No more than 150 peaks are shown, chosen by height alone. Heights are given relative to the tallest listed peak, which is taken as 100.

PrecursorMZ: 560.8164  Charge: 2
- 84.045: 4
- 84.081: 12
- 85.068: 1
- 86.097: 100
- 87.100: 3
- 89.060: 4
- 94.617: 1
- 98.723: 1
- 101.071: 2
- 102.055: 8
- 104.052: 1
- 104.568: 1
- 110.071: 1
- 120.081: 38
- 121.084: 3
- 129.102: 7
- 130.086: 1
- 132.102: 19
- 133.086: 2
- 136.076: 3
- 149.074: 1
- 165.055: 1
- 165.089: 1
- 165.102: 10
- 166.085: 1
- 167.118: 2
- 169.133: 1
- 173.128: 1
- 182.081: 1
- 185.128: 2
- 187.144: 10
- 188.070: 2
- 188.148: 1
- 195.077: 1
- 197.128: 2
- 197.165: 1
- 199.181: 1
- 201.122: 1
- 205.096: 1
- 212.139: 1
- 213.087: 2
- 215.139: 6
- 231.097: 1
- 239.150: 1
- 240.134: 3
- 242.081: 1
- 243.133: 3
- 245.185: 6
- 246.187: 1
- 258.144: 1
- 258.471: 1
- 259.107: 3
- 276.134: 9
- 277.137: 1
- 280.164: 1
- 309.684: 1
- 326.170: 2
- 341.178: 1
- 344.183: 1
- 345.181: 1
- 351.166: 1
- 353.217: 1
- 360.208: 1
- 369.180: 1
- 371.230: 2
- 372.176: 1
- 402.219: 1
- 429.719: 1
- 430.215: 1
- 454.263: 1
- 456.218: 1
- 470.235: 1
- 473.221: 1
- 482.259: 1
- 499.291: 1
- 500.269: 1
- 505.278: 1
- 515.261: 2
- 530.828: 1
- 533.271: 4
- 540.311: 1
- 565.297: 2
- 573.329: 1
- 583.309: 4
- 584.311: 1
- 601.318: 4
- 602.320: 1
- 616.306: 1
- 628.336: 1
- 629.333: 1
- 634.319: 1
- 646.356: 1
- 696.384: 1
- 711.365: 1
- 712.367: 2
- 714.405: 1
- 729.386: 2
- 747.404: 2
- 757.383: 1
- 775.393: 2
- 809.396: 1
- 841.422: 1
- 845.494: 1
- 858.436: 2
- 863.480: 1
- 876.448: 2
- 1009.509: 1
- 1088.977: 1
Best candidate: FQKELETLL
Conf.: confident, 99%
PTMs: none
Molecular formula: C52H85N11O16
Bonds covered: 6 of 8
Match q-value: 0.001
Protein's organism: Homo sapiens
Matched peaks: 86.097: Imm-L/I, 120.081: Imm-F, 132.102: y1, 84.081: Imm-K-NH3, 187.144: internal-TL-CO, 276.134: b2, 102.055: Imm-E, 245.185: y2, 215.139: internal-TL, 533.271: b4, 84.045: Imm-E-H2O, 87.100: Imm-L/I iso1, 121.084: Imm-F iso1, 259.107: b2-NH3, 240.134: internal-KE-H2O, 243.133: internal-EL, 101.071: Imm-Q, 197.128: internal-TL-H2O, 858.436: b7-H2O, 515.261: b4-H2O, 876.448: b7, 371.230: internal-KEL, 747.404: a6, 213.087: internal-ET-H2O, 326.170: internal-LET-H2O, 775.393: b6, 757.383: b6-H2O, 372.176: internal-ELE, 258.144: internal-KE, 500.269: internal-KELE, 430.215: b7-NH3 2+, 646.356: b5, 353.217: internal-KEL-H2O, 845.494: y7, 473.221: internal-ELET, 499.291: internal-QKEL, 231.097: internal-ET, 246.187: y2 iso1, 505.278: a4, 188.148: internal-TL-CO iso1, 344.183: internal-LET, 429.719: b7-H2O 2+, 277.137: b2 iso1

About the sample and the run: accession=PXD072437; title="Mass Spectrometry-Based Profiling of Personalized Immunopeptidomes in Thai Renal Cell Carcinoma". The biological material was derived from Homo sapiens. Sample details: material: kidney tumour tissue; clinical group: renal cell carcinoma; extract: HLA class I immunopeptides (W6/32 immunoprecipitation); fraction: 6. Peptides analyzed as is, no protease digest. The instrument was Q Exactive HF.